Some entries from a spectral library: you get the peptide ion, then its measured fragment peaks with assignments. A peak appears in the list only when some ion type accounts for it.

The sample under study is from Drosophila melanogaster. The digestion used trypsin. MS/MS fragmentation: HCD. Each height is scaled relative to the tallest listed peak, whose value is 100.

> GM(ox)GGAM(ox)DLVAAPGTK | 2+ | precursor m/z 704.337
[1139.607,9%] y13-CH4SO
[954.531,12%] y10-CH4SO
[871.493,10%] y9
[756.466,11%] y8
[643.382,33%] y7
[544.311,46%] y6
[473.274,21%] y5
[402.237,100%] y4
[326.147,10%] b5-CH4SO
[256.130,9%] PGT internal
[205.065,10%] b2
[147.114,8%] y1
[141.067,9%] b2-CH4SO
[129.103,16%] y1-H2O
Assignment confidence: secure

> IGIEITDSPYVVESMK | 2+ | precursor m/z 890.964
[1497.724,15%] y13
[1368.673,35%] y12
[1255.593,100%] y11
[1237.587,5%] y11-H2O
[1154.546,42%] y10
[1039.519,42%] y9
[952.484,44%] y8
[692.363,12%] y6
[675.335,6%] y6-NH3
[593.299,25%] y5
[588.304,6%] PYVVE internal
[494.229,24%] y4
[413.241,63%] b4
[395.230,8%] b4-H2O
[385.245,23%] a4
[365.187,13%] y3
[360.192,5%] PYV internal
[356.219,5%] IEI internal
[300.156,39%] GIE internal
[284.198,29%] b3
[261.124,7%] PY internal
[243.135,37%] IE internal
[225.124,5%] IE-H2O internal
[217.082,5%] TD internal
[215.140,27%] IT internal
[197.128,7%] IT-H2O internal
[171.113,34%] b2
[147.113,13%] y1
[143.119,17%] a2
[136.076,20%] Imm-Y
[130.086,9%] y1-NH3
[129.103,31%] y1-H2O
[104.054,9%] Imm-M
[102.056,6%] Imm-E
Assignment confidence: probable

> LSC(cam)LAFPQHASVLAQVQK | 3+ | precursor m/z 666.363
[1305.732,32%] y12
[1080.619,25%] y10
[943.563,30%] y9
[872.523,26%] y8
[762.924,17%] y14 2+ isotope
[762.427,15%] y14 2+
[726.905,29%] y13 2+
[686.421,21%] y6
[653.371,60%] y12 2+
[573.339,19%] y5
[540.815,15%] y10 2+
[432.194,15%] SC(cam)LA internal
[361.155,33%] b3
[345.160,26%] C(cam)LA internal
[343.145,42%] b3-H2O
[275.173,15%] y2
[258.146,19%] y2-NH3
[201.124,28%] b2
[173.129,23%] a2
[147.114,38%] y1
[133.044,36%] Imm-C(cam)
[130.087,15%] y1-NH3
[129.103,50%] y1-H2O
[120.082,100%] Imm-F
[110.072,18%] Imm-H
Assignment confidence: secure

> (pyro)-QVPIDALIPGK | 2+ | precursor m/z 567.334
[713.421,15%] y7
[607.312,9%] b6
[598.393,6%] y6
[536.276,13%] b5
[510.294,10%] PIDAL internal
[414.271,8%] y4
[413.241,7%] IDAL internal
[397.209,19%] PIDA internal
[326.172,33%] PID internal
[308.162,9%] b3
[301.188,100%] y3
[300.156,8%] IDA internal
[283.177,7%] y3-H2O
[204.135,18%] y2
[186.124,5%] y2-H2O
[183.113,6%] a2
[147.113,12%] y1
[130.087,5%] y1-NH3
[129.103,20%] y1-H2O
Assignment confidence: secure